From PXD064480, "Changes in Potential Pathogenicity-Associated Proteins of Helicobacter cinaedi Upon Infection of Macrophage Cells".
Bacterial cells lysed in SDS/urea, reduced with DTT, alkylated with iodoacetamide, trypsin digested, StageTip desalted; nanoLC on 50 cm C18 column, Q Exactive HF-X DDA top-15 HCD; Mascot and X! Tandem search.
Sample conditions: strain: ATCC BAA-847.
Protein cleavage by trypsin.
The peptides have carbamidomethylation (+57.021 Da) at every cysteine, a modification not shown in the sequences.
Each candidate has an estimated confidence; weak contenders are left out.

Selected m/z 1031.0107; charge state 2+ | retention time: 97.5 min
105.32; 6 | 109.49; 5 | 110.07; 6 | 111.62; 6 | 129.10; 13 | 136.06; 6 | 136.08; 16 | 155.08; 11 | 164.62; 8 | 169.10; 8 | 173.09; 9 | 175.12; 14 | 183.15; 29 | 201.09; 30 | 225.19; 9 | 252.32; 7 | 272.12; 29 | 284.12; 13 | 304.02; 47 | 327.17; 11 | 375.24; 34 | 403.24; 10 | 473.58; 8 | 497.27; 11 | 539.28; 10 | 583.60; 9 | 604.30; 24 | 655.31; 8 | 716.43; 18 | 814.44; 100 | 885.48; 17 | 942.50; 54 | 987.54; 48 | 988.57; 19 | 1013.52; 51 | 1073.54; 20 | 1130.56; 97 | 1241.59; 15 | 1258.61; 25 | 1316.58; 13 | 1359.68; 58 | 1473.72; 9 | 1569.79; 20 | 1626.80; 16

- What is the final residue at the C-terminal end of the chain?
  Arginine, i.e. R.

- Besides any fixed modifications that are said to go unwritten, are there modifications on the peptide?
  No, none.

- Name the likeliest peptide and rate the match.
  AEAYGPITQGMGAPINDLSR (firm, 99%)

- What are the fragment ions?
  y7 at 814.44, y11 at 1130.56, y13 at 1359.68, y9 at 942.50, y3 at 375.24, b2 at 201.09, b3 at 272.12, y12 at 1258.61, y5 at 604.30, y15 at 1569.79, y10 at 1073.54, y8 at 885.48, y16 at 1626.80, imm(Y) at 136.08, y12-NH3 at 1241.59, y1 at 175.12, GP internal at 155.08, a2 at 173.09, AP internal at 169.10

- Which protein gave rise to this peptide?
  Phosphate acetyltransferase (pta, A0AAI8MPI6), residues 300 to 319.

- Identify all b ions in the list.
  b2 and b3.